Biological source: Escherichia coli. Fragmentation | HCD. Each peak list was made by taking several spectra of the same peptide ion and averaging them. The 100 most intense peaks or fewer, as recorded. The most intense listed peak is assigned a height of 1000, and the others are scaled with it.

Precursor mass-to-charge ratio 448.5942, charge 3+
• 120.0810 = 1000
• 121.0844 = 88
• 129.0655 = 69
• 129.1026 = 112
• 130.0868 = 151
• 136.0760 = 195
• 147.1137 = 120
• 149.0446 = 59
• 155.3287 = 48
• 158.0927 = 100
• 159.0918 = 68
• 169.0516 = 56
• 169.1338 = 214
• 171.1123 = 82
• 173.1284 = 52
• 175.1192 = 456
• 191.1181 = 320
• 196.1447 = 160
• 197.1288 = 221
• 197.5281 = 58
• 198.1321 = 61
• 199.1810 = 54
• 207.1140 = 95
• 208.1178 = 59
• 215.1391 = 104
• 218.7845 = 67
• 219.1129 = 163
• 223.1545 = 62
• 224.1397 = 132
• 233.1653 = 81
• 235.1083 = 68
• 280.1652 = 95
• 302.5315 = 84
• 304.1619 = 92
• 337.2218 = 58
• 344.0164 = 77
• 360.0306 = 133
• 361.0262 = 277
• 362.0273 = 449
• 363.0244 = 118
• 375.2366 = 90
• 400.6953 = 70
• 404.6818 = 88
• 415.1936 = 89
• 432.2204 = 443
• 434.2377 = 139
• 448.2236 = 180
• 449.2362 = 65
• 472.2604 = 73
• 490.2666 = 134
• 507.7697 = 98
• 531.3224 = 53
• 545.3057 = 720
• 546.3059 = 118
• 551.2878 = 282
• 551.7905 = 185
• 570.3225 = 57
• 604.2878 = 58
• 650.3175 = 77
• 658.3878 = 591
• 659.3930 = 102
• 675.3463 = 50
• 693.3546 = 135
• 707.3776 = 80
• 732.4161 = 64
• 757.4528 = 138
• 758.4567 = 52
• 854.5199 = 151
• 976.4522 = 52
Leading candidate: AFLGTPVILQER (confident)
Bond coverage: 8 of 11 | Order not shown by the fragments: A1-F2, L3-T5
Fragment annotation:
y1: 175.1192
y2: 304.1619
y3: 432.2204
y4: 545.3057
y5: 658.3878
y6: 757.4528
b2: 219.1129
b5: 490.2666
y1-NH3: 158.0927
y3-NH3: 415.1936
b5-H2O: 472.2604
a2: 191.1181
internal PV-CO: 169.1338
internal LG: 171.1123
internal PV: 197.1288
immonium F: 120.0810
immonium F 13C: 121.0844
internal PV 13C: 198.1321
y4 13C: 546.3059
y5 13C: 659.3930
y6 13C: 758.4567